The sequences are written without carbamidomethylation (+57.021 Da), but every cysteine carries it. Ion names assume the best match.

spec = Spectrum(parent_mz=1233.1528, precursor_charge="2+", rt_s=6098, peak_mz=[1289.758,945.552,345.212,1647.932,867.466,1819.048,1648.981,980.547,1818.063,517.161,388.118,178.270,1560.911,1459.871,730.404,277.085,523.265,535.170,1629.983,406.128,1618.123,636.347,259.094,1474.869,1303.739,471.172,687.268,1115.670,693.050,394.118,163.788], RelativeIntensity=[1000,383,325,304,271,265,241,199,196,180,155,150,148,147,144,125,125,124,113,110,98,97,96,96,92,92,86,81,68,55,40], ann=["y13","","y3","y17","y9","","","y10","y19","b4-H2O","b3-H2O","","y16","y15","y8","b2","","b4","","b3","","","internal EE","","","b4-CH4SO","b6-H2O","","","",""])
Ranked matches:
1) EM[Oxidation]EEIGLSTGLPLVLHGGTGIPTK, probability 99%
Chemical formula: C108H181N27O36S | Monoisotopic mass: 2464.2883 Da | Share of listed intensity explained: 66% | Bonds covered: 12 of 23 | Measured neutral mass: 2464.291 Da | Residues whose order the peaks leave open: E1-M2, G6-L7, G10-L11, P12-V14, G17-I21, P22-K24

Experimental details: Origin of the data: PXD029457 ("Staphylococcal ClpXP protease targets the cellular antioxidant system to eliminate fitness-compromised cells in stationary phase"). Source species: Staphylococcus aureus. Digestion was done with trypsin. What were the spectra measured on? Orbitrap Fusion Lumos.